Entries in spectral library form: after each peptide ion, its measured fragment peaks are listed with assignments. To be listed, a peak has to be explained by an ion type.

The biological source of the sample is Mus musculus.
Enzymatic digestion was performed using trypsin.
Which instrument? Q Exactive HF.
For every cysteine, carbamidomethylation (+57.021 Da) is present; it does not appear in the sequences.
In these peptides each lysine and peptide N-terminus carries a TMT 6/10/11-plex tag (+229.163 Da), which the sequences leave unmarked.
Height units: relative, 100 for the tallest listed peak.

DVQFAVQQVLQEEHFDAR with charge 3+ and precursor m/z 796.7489
101.072 | 26 imm(Q)
110.072 | 27 imm(H)
120.081 | 54 imm(F)
158.093 | 6 y1-NH3
175.119 | 20 y1
200.140 | 6 internal VQ-CO
228.135 | 13 internal VQ
229.130 | 6 y2-NH3
230.171 | 33 tag ion
239.114 | 11 internal EH-CO
240.098 | 15 internal QE-H2O
242.150 | 5 internal LQ
246.157 | 79 y2
249.099 | 4 internal EH-H2O
257.125 | 8 internal QQ
258.109 | 5 internal QE
267.109 | 5 internal EH
285.135 | 6 internal HF
345.198 | 24 b1
361.184 | 13 y3
400.162 | 7 internal HFD
416.272 | 7 a2
444.266 | 20 b2
508.253 | 6 y4
544.331 | 6 a3
572.326 | 96 b3
645.312 | 19 y5
691.400 | 17 a4
719.395 | 75 b4
762.441 | 9 a5
774.353 | 11 y6
790.432 | 100 b5
861.506 | 5 a6
889.501 | 39 b6
903.399 | 11 y7
1014.438 | 5 y8-NH3
1017.560 | 14 b7
1031.455 | 12 y8
1144.541 | 21 y9
1243.610 | 7 y10
Conf.: confident, 99%

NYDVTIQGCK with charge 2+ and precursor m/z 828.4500
101.072 | 2 imm(Q)
136.076 | 3 imm(Y)
230.171 | 100 tag ion
316.219 | 10 a1
344.214 | 25 b1
376.277 | 22 y1
479.283 | 10 a2
507.278 | 8 b2
536.308 | 9 y2
593.330 | 27 y3
605.278 | 4 b3-NH3
622.305 | 78 b3
703.375 | 4 y4-H2O
704.362 | 8 y4-NH3
794.429 | 5 a5
804.412 | 9 b5-H2O
819.938 | 2 prec-NH3²⁺
822.422 | 25 b5
834.473 | 10 y5
917.495 | 6 b6-H2O
1034.592 | 8 y7
1063.565 | 5 b7
1149.611 | 3 y8
Conf.: confident, 99%

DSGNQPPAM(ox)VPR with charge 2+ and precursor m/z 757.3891
112.087 | 12 imm(R-NH3)
158.093 | 10 y1-NH3
175.119 | 32 y1
230.171 | 86 tag ion
255.145 | 33 y2-NH3
266.150 | 12 internal PPA
272.172 | 31 y2
345.197 | 33 b1
371.241 | 12 y3
404.235 | 10 a2
432.230 | 11 b2
489.251 | 11 b3
575.300 | 20 a4
603.295 | 34 b4
622.372 | 10 y6-CH4SO
703.357 | 33 a5
719.421 | 44 y7-CH4SO
725.388 | 100 prec-CH4SO²⁺
731.354 | 82 b5
828.406 | 7 b6
996.494 | 9 b8
1018.542 | 8 y10-CH4SO
1079.534 | 9 b9-CH4SO
1105.577 | 34 y11-CH4SO
Conf.: confident, 99%

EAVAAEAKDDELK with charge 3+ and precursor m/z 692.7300
230.171 | 100 tag ion
331.218 | 13 a1
359.213 | 32 b1
376.276 | 30 y1
402.256 | 8 a2
430.251 | 24 b2
473.295 | 2 internal KD
489.362 | 10 y2
501.324 | 7 a3
529.319 | 17 b3
600.353 | 13 b4
618.404 | 16 y3
638.880 | 7 y7²⁺
729.898 | 14 b10²⁺
733.433 | 8 y4
738.922 | 2 y9²⁺
794.414 | 5 b11²⁺
800.435 | 8 b6
823.973 | 4 y11²⁺
848.457 | 4 y5
871.474 | 3 b7
Conf.: probable, 90%

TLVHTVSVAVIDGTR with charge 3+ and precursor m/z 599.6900
110.072 | 100 imm(H)
158.093 | 6 y1-NH3
171.114 | 3 internal VA
175.119 | 11 y1
230.171 | 52 tag ion
258.145 | 5 internal SVA
331.218 | 9 b1
333.189 | 28 y3
338.183 | 4 internal VHT
340.719 | 12 b4²⁺
382.237 | 15 b5-H2O²⁺
391.243 | 8 b5²⁺
416.306 | 4 a2
444.303 | 28 b2
475.288 | 5 b7-H2O²⁺
515.378 | 6 a3
543.371 | 47 b3
660.367 | 5 y6
680.430 | 3 b4
731.406 | 7 y7
917.509 | 10 y9
Conf.: confident, 99%